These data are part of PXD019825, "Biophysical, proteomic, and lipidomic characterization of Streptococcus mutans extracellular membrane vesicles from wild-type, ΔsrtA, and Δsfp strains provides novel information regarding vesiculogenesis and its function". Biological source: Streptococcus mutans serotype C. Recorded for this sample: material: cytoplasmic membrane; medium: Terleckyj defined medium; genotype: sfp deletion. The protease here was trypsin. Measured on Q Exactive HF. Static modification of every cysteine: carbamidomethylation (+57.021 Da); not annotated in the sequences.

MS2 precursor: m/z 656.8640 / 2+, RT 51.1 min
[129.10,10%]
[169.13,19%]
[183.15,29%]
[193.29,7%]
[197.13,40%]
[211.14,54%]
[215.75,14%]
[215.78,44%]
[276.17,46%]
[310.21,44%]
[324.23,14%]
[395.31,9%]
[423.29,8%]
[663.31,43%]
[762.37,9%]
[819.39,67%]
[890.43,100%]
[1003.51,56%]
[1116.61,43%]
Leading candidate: VPLIAGVGTNDTR
Match probability: 0.99
Not ruled out: n/a
Modified residues: none
Mass error: -0.9 ppm
Share of listed intensity explained: 80%
Cleavages seen: 6 of 12
Source protein: 4-hydroxy-tetrahydrodipicolinate synthase (dapA, Q8DUE5)
Precursor neutral mass: 1311.713 Da
Order not fixed by the main ion series: V1-P2, V7-D11, T12-R13
Fragment assignments: a2 169.13; int(PL-CO) 183.15; b2 197.13; int(PL) 211.14; y2 276.17; b3 310.21; int(PLI) 324.23; b4 423.29; y7 762.37; y8 819.39; y9 890.43; y10 1003.51; y11 1116.61